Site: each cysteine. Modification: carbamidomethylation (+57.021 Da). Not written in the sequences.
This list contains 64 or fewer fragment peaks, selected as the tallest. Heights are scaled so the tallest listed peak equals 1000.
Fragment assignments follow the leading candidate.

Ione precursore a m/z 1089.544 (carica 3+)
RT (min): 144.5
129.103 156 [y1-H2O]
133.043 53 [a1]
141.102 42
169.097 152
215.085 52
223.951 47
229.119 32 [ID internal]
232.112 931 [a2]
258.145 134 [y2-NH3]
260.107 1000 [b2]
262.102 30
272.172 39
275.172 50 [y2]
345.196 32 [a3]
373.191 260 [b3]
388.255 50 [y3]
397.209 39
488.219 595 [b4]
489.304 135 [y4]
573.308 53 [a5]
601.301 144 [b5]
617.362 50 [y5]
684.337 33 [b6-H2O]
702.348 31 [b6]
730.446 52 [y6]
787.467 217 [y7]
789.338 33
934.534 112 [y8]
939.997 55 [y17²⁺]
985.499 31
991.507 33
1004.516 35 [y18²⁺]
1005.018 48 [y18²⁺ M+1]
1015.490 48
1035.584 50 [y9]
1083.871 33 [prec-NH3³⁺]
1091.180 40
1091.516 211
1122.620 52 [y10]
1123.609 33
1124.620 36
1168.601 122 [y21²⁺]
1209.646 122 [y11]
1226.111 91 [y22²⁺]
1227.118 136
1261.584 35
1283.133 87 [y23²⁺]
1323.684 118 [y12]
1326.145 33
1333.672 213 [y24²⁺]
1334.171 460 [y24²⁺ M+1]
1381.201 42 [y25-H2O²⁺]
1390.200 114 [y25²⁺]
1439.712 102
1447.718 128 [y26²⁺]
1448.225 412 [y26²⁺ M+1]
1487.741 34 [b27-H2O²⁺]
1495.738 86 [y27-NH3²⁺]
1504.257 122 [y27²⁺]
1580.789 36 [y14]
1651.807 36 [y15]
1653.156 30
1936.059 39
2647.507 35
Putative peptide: CVIDITNDTNLEKVAQENSSTFGLQTLQK
ID confidence: 0.99
Cleavages seen: 22 of 28
Protein match: Probable JmjC domain-containing histone demethylation protein 2C (JMJD1C, Q15652)
Protein positions: 508-536
Species: Homo sapiens

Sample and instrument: The sample under study is from Homo sapiens. The sample: strain: K562; material: cytoplasmic fraction; extract: total protein; method: nanoLC-MS/MS Q Exactive Plus, data-dependent. Proteolytic enzyme: trypsin. The technique used to fragment the peptides was HCD.